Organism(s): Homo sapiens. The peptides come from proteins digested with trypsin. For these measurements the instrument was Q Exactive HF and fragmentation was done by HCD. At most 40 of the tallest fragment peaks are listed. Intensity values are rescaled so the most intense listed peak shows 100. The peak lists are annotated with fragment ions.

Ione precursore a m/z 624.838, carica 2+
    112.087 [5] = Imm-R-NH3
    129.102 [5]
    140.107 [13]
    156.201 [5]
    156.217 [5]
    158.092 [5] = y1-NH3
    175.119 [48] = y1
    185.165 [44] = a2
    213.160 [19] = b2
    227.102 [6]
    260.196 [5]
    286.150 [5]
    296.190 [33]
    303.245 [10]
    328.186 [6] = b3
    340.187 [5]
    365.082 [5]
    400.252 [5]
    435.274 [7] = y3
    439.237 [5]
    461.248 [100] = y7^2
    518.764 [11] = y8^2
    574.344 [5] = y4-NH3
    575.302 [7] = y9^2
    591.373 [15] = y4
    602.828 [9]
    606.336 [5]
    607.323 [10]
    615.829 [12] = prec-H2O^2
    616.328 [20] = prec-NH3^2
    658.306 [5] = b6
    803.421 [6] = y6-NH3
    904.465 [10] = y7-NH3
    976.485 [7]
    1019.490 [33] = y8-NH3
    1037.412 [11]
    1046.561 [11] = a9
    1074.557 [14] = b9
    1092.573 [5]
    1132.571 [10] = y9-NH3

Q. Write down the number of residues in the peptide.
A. 10 residues long.

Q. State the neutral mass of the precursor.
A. That works out to 1247.661 Da: (m/z − 1.00728) × 2.

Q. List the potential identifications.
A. VLDTNDRFLR [99%]

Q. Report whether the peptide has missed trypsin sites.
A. Yes, 1; the enzyme did not cut after R7.

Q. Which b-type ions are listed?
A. b2, b3, b6 and b9.

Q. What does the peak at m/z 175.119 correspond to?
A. The peak at m/z 175.119 is the ion y1, which here means the last residue (R), charge 1+.